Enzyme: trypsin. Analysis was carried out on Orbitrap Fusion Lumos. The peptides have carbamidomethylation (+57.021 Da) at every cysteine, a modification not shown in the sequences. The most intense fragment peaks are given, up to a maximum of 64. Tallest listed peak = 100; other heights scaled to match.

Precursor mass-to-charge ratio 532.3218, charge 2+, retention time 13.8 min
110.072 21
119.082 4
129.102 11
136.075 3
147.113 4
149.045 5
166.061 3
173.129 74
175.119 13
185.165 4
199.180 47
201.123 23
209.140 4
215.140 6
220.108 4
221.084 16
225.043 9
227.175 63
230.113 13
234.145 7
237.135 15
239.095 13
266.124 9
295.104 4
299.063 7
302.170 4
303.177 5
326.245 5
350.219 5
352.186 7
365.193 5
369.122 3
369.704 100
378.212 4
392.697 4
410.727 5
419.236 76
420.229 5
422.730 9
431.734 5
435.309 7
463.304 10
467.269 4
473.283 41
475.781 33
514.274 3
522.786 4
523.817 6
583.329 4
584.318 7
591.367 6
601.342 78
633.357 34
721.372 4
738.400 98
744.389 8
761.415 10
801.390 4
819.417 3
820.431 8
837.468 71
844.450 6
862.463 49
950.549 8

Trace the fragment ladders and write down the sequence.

With a charge of 2+, the precursor at m/z 532.3218 amounts to 1062.629 Da as a neutral molecule.

From a start of water plus a proton (19.018), the y ions read from the C-terminal end:
y1 175.119: +156.101 = R
y2 303.177: +128.058 = Q
y4 473.283: +170.106 = a mass that would fit A + V, or G + L/I
y5 601.342: +128.059 = Q
y6 738.400: +137.058 = H
y7 837.468: +99.068 = V
y8 950.549: +113.081 = L/I
Last y -> MH+ (whole peptide): 113.09 = L/I

Start at 1.007 (a proton) and follow the b series from the N-terminus:
b2 227.175: +226.168 = perhaps L/I + L/I
b3 326.245: +99.070 = V
b4 463.304: +137.059 = H
b5 591.367: +128.063 = Q

Partial sequence: LLVHQ{170.106}QR. Each L may be isoleucine.

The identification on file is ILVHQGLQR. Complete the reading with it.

The gap of 170.106 is GL, calculated 170.106.
Peptide mass: 1062.630 Da (calculated).

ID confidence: high
Ion assignments: {"Imm-H": 110.07, "y1": 175.12, "a2": 199.18, "VH-CO internal": 209.14, "b2": 227.18, "VH internal": 237.14, "HQ internal": 266.12, "y2": 303.18, "b3": 326.25, "LVH internal": 350.22, "VHQ internal": 365.19, "y6++": 369.70, "y7-NH3++": 410.73, "y7++": 419.24, "a4": 435.31, "b4": 463.30, "y8-NH3++": 467.27, "y4": 473.28, "y8++": 475.78, "y5-NH3": 584.32, "b5": 591.37, "y5": 601.34, "y6-NH3": 721.37, "y6": 738.40, "y7": 837.47, "y8": 950.55}
Likely interfering peptide: SITQTIGQSK/2 at m/z 531.79, with y1 147.11, b2 201.12, y2 234.15, b3 302.17, y6 633.36, y7 761.42, y8 862.46